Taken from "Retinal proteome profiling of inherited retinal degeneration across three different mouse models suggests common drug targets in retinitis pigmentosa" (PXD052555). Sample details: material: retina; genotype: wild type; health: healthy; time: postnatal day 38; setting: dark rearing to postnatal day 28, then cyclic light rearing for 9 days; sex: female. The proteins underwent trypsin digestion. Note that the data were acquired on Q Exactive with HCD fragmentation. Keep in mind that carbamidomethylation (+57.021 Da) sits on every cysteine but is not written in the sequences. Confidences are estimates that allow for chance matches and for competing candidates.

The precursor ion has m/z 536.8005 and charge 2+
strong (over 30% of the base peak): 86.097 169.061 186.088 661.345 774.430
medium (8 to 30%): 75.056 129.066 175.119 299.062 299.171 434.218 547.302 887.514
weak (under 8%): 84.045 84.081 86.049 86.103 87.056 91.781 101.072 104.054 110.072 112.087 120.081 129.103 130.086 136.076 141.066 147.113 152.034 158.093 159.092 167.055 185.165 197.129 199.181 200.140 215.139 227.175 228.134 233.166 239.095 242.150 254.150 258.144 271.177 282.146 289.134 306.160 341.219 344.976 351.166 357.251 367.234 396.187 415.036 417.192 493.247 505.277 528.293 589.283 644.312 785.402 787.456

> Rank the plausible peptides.
GQILNIQMR
Estimated confidence: almost certain, 99%

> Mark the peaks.
175.119: y1; 306.160: y2; 434.218: y3; 547.302: y4; 661.345: y5; 774.430: y6; 887.514: y7; 186.088: b2; 299.171: b3; 289.134: y2-NH3; 417.192: y3-NH3; 169.061: b2-NH3; 282.146: b3-NH3; 158.093: a2; 271.177: a3; 199.181: internal IL-CO; 200.140: internal LN-CO; 227.175: internal IL; 228.134: internal LN; 242.150: internal QI; 341.219: internal ILN; 84.045: Imm-Q-NH3; 86.097: Imm-L/I; 87.056: Imm-N; 101.072: Imm-Q; 104.054: Imm-M; 112.087: Imm-R-NH3

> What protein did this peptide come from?
Lupus La protein homolog (Ssb, P32067), residues 135 to 143.